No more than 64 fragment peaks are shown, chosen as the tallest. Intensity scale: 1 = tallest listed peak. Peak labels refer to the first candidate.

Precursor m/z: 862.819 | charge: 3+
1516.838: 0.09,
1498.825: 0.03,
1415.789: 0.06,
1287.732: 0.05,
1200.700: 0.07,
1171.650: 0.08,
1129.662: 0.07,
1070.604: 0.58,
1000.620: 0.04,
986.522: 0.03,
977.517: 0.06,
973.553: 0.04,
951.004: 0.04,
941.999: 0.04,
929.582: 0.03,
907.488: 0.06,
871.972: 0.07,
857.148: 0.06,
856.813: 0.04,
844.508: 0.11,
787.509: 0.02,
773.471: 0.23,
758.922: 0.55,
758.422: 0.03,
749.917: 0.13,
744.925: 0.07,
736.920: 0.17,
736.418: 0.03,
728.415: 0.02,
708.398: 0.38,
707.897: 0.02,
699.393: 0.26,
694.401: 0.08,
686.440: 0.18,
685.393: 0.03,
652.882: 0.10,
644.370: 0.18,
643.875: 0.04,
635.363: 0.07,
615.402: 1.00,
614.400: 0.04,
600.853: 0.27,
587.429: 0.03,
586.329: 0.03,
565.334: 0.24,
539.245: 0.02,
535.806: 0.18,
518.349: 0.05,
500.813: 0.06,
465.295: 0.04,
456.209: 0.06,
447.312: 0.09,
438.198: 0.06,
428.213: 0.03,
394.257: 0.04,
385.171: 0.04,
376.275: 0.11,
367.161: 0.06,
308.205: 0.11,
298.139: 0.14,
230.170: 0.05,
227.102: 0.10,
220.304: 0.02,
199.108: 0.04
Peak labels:
376.275 y_1
447.312 y_2
518.349 y_3
615.402 y_4
308.205 y_4^2
686.440 y_5
773.471 y_6
844.508 y_7
973.553 y_8
1070.604 y_9
535.806 y_9^2
1171.650 y_10
586.329 y_10^2
587.429 b_1
787.509 b_3
394.257 b_3^2
929.582 b_5
465.295 b_5^2
1000.620 b_6
500.813 b_6^2
1129.662 b_7
565.334 b_7^2
1200.700 b_8
600.853 b_8^2
1287.732 b_9
644.370 b_9^2
1415.789 b_10
708.398 b_10^2
1516.838 b_11
758.922 b_11^2
871.972 b_13^2
907.488 b_14^2
951.004 b_15^2
986.522 b_16^2
635.363 b_9-18^2
699.393 b_10-18^2
1498.825 b_11-18
749.917 b_11-18^2
941.999 b_15-18^2
977.517 b_16-18^2
856.813 p-18^3
857.148 p-17^3
199.108 internal TP
227.102 internal PE
298.139 internal PEA
385.171 internal PEAS
456.209 internal QTPE
230.170 tag ion
Peptide: [TMT6plex]-K[TMT6plex]AEAAAEASQTPEASAPAAK[TMT6plex]
Assignment confidence: 0.99
PTMs: a TMT 6/10/11-plex tag on the N-terminus, a TMT 6/10/11-plex tag on K1 and a TMT 6/10/11-plex tag on K20 | Chemical formula: C103[13C]12H191N26[15N]3O37 | Monoisotopic mass: 2585.4269 Da | Intensity explained: 88% | Bonds covered: 17 of 19 | Protein match: Small ribosomal subunit protein uS2 (rpsB, A0A6P1ZKW0) | Measured neutral mass: 2585.435 Da | Residues whose order the peaks leave open: A2-E3

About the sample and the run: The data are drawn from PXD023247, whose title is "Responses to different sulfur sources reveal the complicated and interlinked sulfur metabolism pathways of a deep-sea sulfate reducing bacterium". Sampled organism(s): Oceanidesulfovibrio marinus. Experimental condition: run type: fraction series; strain: CS1; material: cells. Digestion: trypsin. The spectra come from Q Exactive Plus, and fragmentation was by HCD.